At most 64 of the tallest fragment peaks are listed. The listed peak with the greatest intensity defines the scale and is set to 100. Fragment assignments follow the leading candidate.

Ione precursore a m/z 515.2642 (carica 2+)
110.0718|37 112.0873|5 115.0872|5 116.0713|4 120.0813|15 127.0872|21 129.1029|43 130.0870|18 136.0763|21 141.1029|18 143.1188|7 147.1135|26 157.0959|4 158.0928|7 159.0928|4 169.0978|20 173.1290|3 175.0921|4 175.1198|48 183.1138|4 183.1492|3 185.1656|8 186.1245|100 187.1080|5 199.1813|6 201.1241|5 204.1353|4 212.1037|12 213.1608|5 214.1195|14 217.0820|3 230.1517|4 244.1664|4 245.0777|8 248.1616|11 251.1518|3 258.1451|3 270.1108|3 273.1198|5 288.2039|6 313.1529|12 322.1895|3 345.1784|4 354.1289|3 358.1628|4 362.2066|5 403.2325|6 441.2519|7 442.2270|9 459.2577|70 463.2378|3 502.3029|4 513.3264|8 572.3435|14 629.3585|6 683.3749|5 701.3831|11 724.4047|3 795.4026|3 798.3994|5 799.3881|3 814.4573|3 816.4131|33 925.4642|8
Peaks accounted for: y1-H2O at 129.1029, y1-NH3 at 130.0870, y1 at 147.1135, a2 at 186.1245, PN internal at 212.1037, b2 at 214.1195, DE-CO internal at 217.0820, y2-H2O at 230.1517, DE internal at 245.0777, y2 at 248.1616, PNT internal at 313.1529, y3-NH3 at 345.1784, DEL internal at 358.1628, y3 at 362.2066, y4-H2O at 441.2519, y4-NH3 at 442.2270, y4 at 459.2577, y5 at 572.3435, y6-H2O at 683.3749, y6 at 701.3831, y7-H2O at 798.3994, y7-NH3 at 799.3881, y7 at 816.4131
Candidates:
1. NVDELPNTK (confidence 0.99)
Mods: none
Error: +0.0 ppm
Share of listed intensity explained: 55%
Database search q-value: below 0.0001
Measured neutral mass: 1028.514 Da

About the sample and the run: The peptides result from digestion with trypsin. The peptide ions were fragmented by HCD.